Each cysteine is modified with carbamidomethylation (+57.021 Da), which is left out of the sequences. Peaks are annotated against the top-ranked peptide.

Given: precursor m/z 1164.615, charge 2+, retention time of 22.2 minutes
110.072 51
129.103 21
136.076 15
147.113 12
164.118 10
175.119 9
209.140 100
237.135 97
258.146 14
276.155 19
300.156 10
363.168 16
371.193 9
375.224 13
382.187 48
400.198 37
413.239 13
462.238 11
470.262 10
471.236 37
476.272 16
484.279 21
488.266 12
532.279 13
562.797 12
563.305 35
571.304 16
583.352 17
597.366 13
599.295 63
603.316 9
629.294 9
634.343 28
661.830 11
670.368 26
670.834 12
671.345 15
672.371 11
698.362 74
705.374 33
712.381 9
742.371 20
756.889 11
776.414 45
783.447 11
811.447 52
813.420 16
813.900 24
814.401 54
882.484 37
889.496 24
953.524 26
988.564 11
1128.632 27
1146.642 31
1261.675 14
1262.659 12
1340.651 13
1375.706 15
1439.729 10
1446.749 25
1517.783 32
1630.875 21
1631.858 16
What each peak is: immonium H = 110.072; y(1)-H2O = 129.103; immonium Y = 136.076; y(1) = 147.113; a(2) = 209.140; b(2) = 237.135; y(2)-H2O = 258.146; y(2) = 276.155; internal-YAQ = 363.168; y(3) = 375.224; b(3)-H2O = 382.187; b(3) = 400.198; internal-EVIA = 413.239; internal-VYAQ = 462.238; b(4) = 471.236; y(4) = 476.272; b(11)^2 = 562.797; y(5) = 563.305; b(5) = 599.295; y(6) = 634.343; b(13)-H2O^2 = 661.830; a(6) = 670.368; b(13)^2 = 670.834; b(6) = 698.362; y(7) = 705.374; y(8) = 776.414; a(7) = 783.447; b(7) = 811.447; b(8) = 882.484; y(9) = 889.496; b(9) = 953.524; y(10) = 988.564; y(13) = 1261.675; b(13) = 1340.651; y(14) = 1375.706; b(14) = 1439.729; y(15) = 1446.749; y(16) = 1517.783; y(17) = 1630.875
Candidates:
#1 HVYAQVIAANGSEVIAAASTVEK, probability 0.99
Bond coverage: 20 of 22; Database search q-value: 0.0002; Source protein: Large ribosomal subunit protein uL18 (rplR, Q9KP00); Location: 34-56; Species: Vibrio cholerae; Order taken from the database: H1-V2, S12-E13

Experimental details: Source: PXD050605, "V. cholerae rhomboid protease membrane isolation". Biological source: Vibrio cholerae O1 biovar El Tor str. N16961. The sample was digested using trypsin. Spectrometer: Orbitrap Fusion Lumos.